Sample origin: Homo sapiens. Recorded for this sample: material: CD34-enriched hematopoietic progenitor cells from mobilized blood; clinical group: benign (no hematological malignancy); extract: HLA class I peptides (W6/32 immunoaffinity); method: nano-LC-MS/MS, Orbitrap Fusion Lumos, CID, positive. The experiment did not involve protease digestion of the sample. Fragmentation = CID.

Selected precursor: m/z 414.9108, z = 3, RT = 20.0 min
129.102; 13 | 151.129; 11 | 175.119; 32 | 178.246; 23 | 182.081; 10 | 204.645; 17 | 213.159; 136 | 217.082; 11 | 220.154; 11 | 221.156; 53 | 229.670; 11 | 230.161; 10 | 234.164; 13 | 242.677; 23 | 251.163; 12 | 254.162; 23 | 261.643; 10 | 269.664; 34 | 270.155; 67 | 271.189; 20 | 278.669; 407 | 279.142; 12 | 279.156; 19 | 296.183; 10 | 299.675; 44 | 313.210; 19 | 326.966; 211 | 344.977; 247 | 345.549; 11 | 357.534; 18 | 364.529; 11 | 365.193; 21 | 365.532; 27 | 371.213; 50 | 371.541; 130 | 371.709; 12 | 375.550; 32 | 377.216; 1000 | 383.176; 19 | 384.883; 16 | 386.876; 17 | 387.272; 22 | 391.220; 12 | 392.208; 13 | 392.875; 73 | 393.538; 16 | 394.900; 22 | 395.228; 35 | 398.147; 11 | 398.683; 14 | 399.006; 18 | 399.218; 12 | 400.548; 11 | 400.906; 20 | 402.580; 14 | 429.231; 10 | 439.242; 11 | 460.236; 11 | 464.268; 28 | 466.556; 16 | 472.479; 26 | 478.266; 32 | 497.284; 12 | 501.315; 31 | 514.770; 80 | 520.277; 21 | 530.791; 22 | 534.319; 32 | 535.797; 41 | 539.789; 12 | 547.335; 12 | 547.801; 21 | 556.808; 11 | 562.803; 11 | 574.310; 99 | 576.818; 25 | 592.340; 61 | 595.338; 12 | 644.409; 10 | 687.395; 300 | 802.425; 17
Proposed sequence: RRKDWNVRL
Posterior probability: 99%
Modifications: none
Formula: C54H91N21O13
Calculated monoisotopic mass: 1241.7105 Da
Precursor mass error: +0.0 ppm
Bond coverage: 6 of 8
Species: Homo sapiens
Measured neutral mass: 1241.711 Da
Order not fixed by the main ion series: R8-L9
Annotation:
m/z 387.272: y3
m/z 501.315: y4
m/z 251.163: y4++
m/z 687.395: y5
m/z 802.425: y6
m/z 313.210: b2
m/z 221.156: b3++
m/z 278.669: b4++
m/z 371.709: b5++
m/z 478.266: b7++
m/z 296.183: b2-NH3
m/z 269.664: b4-H2O++
m/z 270.155: b4-NH3++
m/z 547.801: b8-NH3++